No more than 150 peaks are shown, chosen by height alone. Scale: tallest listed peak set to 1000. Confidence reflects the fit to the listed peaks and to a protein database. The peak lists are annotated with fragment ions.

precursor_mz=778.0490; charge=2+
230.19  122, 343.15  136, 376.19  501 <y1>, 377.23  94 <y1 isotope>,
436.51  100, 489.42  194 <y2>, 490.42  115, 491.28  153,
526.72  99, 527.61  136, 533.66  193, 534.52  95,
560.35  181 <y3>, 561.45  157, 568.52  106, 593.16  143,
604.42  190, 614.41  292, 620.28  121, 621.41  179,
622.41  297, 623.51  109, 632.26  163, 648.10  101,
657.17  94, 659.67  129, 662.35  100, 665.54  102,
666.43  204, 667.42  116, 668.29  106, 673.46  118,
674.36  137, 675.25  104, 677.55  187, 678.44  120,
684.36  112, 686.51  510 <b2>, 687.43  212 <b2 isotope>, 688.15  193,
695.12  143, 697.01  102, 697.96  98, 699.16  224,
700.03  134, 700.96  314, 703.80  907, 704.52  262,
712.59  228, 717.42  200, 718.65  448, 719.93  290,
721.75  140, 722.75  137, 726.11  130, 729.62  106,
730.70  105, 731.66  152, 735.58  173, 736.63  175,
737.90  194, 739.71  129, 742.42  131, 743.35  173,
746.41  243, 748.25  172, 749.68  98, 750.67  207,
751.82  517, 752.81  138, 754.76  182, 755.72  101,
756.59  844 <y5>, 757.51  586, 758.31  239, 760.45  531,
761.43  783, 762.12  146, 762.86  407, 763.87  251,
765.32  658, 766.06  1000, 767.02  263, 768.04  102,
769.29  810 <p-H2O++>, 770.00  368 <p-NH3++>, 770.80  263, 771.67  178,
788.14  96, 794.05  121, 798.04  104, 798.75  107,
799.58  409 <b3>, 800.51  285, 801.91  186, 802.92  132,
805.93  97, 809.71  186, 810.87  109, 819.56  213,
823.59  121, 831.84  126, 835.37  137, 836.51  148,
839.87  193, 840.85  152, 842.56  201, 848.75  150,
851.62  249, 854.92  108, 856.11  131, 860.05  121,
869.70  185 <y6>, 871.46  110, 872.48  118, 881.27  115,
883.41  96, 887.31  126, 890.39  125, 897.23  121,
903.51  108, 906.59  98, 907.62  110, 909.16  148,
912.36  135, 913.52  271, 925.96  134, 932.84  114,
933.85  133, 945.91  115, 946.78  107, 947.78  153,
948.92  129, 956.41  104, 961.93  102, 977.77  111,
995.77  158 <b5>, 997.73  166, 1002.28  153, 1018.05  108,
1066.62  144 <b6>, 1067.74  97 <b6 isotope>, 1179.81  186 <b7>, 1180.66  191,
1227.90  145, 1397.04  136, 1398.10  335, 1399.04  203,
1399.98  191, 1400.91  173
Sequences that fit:
* (+229.16)-VK(+229.16)IPVAIK(+229.16) [very high, 99%]
Elemental formula: C66[13C]12H138N13[15N]3O15 | Calculated mass: 1554.0841 Da | Cleavages seen: 5 of 7 | Neutral mass: 1554.083 Da | Residues the ladder does not order: V1-K2, P4-V5

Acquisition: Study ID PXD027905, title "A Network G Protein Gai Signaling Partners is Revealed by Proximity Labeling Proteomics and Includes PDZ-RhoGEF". Source species: Homo sapiens. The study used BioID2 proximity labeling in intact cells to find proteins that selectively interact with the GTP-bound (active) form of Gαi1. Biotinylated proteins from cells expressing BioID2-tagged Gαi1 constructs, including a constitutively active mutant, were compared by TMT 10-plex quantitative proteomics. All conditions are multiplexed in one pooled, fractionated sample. Reduction with DTT, chloroacetamide alkylation, trypsin digestion, C18 desalting, TMT10plex labeling, pooled, high-pH reversed-phase fractionation into 8 fractions; nano-LC C18 50 cm, Orbitrap Fusion, multinotch SPS-MS3 quantitation. The digestion used trypsin. Recorded with CID fragmentation (instrument: Orbitrap Fusion). The fragment scans are low resolution (about ±0.5 m/z).